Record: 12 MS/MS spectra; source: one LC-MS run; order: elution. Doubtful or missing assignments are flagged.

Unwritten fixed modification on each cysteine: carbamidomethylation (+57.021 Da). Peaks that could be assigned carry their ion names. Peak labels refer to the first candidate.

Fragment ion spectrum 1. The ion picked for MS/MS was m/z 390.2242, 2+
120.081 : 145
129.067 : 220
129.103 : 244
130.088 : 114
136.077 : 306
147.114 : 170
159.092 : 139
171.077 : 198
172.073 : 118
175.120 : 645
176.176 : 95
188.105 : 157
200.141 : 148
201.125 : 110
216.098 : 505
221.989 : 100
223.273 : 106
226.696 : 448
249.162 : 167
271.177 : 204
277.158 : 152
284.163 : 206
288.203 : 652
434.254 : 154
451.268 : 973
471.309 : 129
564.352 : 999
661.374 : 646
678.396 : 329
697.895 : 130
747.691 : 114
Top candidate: unassigned

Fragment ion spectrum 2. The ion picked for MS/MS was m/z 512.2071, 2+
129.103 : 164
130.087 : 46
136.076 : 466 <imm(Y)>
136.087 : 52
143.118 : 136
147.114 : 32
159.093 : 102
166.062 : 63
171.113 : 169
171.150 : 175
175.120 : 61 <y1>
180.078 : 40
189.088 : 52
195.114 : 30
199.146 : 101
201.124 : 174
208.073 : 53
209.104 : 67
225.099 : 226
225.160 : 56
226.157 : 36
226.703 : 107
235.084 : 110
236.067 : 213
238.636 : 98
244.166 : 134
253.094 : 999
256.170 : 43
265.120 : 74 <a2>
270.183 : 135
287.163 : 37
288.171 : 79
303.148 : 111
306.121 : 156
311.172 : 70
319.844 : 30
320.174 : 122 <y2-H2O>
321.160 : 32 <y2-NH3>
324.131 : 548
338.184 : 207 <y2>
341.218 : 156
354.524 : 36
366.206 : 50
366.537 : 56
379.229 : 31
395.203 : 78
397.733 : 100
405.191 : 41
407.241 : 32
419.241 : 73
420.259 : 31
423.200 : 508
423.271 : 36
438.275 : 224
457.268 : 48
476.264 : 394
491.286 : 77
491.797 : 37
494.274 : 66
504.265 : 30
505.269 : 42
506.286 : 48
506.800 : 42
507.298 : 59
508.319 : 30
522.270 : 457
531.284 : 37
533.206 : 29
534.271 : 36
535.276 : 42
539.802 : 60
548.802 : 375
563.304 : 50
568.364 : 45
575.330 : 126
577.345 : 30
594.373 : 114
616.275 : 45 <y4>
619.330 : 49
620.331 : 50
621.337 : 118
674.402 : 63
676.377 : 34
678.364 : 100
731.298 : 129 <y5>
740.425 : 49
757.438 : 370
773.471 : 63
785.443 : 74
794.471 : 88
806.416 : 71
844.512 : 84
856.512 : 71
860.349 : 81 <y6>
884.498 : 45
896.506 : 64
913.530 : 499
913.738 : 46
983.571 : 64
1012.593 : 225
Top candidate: YEDYDYR
Match confidence: leaning
Further peaks fit a co-eluting peptide: DHAVVVGVYRPPPK, 3+, precursor 511.96. Ions: 147.11 y1 | 244.17 y2 | 253.09 b2 | 324.13 b3 | 341.22 y3 | 423.20 b4 | 438.28 y4 | 522.27 b5 | 594.37 y5 | 621.34 b6 | 678.36 b7 | 757.44 y6 | 856.51 y7 | 913.53 y8 | 1012.59 y9

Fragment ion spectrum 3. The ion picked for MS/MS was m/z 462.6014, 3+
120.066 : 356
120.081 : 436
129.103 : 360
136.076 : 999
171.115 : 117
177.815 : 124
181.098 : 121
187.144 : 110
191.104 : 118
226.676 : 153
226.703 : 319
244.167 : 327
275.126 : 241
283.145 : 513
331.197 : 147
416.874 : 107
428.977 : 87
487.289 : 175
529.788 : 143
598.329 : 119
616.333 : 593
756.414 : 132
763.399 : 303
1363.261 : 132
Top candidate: no peptide assigned

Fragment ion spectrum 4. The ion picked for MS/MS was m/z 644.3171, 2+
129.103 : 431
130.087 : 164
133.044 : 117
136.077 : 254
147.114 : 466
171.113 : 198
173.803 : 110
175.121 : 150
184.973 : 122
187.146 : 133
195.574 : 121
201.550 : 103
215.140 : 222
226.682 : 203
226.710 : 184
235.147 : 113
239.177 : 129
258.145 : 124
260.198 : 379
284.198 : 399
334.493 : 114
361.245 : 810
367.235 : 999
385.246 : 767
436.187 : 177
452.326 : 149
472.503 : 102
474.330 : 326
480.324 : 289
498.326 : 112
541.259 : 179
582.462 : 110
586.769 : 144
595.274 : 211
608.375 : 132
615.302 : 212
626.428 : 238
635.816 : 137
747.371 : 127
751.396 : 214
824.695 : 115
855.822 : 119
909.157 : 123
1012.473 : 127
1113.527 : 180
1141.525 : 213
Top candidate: no reliable match

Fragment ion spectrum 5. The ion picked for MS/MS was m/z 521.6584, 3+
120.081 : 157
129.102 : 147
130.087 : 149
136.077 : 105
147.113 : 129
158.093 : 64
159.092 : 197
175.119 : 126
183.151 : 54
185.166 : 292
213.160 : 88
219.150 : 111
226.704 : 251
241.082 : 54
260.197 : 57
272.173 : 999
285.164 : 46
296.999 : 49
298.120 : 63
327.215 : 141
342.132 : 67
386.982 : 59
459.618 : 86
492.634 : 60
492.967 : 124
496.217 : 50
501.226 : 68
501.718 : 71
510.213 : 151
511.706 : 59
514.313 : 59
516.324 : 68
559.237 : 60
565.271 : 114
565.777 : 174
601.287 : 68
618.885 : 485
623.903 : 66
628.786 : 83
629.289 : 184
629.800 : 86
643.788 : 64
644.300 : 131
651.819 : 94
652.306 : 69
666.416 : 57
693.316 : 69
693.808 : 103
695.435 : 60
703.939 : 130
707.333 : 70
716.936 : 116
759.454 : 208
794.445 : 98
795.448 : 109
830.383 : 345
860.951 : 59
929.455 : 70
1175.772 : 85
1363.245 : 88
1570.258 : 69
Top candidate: no peptide assigned

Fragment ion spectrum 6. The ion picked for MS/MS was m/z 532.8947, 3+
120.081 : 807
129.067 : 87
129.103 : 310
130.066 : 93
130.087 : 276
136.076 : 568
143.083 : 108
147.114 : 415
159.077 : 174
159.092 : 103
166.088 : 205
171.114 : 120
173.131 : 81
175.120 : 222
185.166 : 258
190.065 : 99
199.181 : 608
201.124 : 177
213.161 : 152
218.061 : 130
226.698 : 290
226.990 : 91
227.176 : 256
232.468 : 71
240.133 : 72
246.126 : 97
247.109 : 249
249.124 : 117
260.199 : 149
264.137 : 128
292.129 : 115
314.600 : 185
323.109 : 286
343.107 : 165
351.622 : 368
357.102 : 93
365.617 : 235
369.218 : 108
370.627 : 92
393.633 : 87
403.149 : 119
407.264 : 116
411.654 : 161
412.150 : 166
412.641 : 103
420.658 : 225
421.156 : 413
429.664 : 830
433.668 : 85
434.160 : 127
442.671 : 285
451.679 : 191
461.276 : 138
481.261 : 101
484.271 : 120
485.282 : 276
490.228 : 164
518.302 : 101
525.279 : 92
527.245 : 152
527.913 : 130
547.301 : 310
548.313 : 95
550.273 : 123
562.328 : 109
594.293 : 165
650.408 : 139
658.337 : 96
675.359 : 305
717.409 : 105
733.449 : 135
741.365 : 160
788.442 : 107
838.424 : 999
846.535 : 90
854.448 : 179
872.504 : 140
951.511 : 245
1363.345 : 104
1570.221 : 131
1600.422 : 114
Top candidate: unknown

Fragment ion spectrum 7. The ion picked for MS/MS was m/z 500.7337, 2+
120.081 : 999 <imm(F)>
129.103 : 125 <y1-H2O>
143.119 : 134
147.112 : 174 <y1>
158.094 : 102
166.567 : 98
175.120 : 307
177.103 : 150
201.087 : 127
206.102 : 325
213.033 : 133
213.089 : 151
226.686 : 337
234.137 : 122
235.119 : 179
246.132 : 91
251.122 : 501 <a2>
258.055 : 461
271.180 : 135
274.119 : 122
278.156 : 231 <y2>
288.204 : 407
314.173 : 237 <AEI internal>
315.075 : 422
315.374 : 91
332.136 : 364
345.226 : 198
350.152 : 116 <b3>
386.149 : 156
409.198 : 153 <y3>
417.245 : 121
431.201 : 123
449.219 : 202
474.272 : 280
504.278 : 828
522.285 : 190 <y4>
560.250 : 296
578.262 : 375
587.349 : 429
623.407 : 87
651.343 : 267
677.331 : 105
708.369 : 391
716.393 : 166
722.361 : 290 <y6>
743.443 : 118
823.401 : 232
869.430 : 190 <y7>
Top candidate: MFAEIMMK
Match confidence: fairly confident
PTMs: none; Protein match: U4/U6 small nuclear ribonucleoprotein Prp31 (PRPF31, Q8WWY3); Position in protein: 59-66
Further peaks fit a co-eluting peptide: HPDVEVDGFSELR, 3+, precursor 500.58. Ions: 175.12 y1 | 235.12 b2 | 288.20 y2 | 417.25 y3 | 449.22 b4 | 504.28 y4 | 578.26 b5 | 677.33 b6 | 708.37 y6 | 823.40 y7

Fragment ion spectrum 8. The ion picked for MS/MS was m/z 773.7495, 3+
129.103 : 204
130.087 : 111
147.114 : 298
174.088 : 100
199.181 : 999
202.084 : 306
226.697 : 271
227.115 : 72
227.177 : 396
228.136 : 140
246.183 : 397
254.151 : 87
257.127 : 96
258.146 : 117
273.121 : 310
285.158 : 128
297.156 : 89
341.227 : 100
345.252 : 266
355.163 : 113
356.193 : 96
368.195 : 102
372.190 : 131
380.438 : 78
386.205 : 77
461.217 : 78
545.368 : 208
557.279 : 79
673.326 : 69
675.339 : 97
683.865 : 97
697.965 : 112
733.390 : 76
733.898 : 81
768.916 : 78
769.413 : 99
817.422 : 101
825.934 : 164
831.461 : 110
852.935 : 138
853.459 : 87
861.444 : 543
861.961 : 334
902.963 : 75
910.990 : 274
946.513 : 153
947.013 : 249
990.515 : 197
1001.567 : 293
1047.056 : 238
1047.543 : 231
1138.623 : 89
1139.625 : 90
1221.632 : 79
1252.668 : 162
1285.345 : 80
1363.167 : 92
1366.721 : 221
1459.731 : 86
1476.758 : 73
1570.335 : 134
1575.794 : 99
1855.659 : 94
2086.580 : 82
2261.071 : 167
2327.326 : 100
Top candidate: no reliable match

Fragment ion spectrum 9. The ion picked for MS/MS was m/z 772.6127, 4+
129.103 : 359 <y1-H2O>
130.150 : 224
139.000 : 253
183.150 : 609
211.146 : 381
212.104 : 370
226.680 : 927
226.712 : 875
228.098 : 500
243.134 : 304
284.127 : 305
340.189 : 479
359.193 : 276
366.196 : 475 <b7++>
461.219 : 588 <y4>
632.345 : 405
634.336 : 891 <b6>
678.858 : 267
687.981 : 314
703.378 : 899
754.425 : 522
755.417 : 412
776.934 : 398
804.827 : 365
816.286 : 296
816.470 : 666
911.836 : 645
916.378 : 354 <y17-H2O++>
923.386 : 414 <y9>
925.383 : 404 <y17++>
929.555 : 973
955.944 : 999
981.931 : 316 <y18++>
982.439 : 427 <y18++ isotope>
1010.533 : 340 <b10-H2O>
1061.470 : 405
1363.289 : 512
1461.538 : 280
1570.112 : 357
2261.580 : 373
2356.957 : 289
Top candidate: TGHPLQPPLSPLELMEASEHGGCSTPGCK
Match confidence: tentative

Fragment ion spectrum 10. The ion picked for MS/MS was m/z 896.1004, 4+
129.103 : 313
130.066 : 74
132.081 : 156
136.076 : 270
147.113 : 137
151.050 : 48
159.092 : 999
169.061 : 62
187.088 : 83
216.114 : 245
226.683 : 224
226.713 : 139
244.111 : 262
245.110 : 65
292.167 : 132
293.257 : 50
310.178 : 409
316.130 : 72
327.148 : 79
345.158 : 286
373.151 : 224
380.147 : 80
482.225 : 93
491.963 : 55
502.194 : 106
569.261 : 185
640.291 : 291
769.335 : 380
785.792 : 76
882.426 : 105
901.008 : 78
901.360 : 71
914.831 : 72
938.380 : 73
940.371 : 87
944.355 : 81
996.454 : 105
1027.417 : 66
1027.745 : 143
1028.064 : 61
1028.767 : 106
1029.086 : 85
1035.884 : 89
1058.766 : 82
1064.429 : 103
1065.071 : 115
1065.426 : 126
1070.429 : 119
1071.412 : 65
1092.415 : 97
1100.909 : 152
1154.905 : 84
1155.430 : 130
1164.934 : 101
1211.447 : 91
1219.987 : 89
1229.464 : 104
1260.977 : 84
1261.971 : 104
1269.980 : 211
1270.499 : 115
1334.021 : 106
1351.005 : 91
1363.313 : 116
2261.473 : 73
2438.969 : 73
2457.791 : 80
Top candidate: unknown

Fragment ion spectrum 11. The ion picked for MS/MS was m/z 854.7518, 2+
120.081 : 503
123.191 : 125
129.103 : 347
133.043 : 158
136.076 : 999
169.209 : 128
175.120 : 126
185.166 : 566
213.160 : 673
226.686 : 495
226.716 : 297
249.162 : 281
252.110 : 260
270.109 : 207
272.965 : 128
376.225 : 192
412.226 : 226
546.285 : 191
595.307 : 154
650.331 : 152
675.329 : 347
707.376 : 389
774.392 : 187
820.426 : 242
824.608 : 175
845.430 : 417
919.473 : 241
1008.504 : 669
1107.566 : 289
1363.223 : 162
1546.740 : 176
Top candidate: not identified

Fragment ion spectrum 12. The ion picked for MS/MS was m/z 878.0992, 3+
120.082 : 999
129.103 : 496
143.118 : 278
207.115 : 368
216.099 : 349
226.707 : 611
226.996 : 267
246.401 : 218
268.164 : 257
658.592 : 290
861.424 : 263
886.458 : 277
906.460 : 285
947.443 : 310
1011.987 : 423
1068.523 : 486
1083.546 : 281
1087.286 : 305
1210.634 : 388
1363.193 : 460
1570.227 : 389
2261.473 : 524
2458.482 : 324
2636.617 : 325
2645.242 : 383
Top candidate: no peptide assigned

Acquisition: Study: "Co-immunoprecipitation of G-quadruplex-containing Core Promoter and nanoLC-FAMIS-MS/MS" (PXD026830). Sample species: Homo sapiens. The study asks how G-quadruplex structures in core promoter DNA influence transcription by identifying nuclear proteins that bind a biotin-labeled G4-forming core promoter DNA. Pull-downs with HEK293T nuclear extract were done with or without the G4-stabilizing ligand TMPyP4 (20 µM). Enzyme used for proteolysis: trypsin. Instrument = Orbitrap Exploris 480; fragmentation = HCD.